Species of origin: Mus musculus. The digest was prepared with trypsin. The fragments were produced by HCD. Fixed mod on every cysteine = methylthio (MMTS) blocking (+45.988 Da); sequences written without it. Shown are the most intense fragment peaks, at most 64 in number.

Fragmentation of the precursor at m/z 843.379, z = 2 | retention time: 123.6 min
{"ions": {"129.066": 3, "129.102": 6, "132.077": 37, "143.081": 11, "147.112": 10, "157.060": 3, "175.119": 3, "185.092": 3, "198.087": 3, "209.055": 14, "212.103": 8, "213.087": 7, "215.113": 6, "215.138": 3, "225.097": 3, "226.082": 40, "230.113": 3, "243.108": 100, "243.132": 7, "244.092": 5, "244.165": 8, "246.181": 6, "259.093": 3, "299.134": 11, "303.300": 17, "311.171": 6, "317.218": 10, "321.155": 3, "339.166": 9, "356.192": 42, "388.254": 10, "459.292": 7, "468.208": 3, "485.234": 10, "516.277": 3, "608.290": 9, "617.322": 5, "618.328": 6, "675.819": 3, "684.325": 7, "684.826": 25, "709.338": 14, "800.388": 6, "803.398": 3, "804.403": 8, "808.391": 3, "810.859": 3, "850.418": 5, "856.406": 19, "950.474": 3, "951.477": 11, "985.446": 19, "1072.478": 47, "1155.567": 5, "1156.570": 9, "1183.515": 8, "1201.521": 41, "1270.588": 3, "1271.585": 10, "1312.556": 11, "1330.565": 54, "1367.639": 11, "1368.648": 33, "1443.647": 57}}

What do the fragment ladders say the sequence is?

Precursor at m/z 843.379 and 2+, hence neutral mass 1684.743 Da.

y ions, from the C-terminus, starting at water plus a proton (19.018):
y1 147.112: +128.094 = K
y2 246.181: +99.069 = V
y3 317.218: +71.037 = A
y4 388.254: +71.036 = A
y5 459.292: +71.038 = A
y6 608.290: +148.998 = C(+45.99)
y7 709.338: +101.048 = T
y8 856.406: +147.068 = F
y9 985.446: +129.040 = E
y10 1072.478: +87.032 = S
y11 1201.521: +129.043 = E
y12 1330.565: +129.044 = E
y13 1443.647: +113.082 = L/I
MH+ minus the last y ion: 242.10 = a gap that may be N + Q (this step gives no order)

b series read N-terminus first; origin at a proton (1.007):
b2 243.108: +242.101 = a gap that may be N + Q (this step gives no order)
b3 356.192: +113.084 = L/I
b4 485.234: +129.042 = E

Together the steps give [242.101 Da]LEESEFTCAAAVK, with each open stretch written as its mass. L is written for L/I.

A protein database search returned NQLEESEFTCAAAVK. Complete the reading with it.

242.101 Da is NQ, whose residues add up to 242.102.
Peptide mass: 1684.744 Da (calculated).

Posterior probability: 0.99
Interpreted peaks: 243.108 = b2; 1443.647 = y13; 1330.565 = y12; 1072.478 = y10; 356.192 = b3; 1201.521 = y11; 226.082 = b2-NH3; 856.406 = y8; 985.446 = y9; 709.338 = y7; 143.081 = internal-AA; 1312.556 = y12-H2O; 485.234 = b4; 317.218 = y3; 388.254 = y4; 147.112 = y1; 608.290 = y6; 339.166 = b3-NH3; 1183.515 = y11-H2O; 243.132 = internal-LE; 459.292 = y5; 215.113 = a2; 129.102 = y1-H2O; 246.181 = y2; 259.093 = internal-EE; 468.208 = b4-NH3; 225.097 = b2-H2O; 215.138 = internal-LE-CO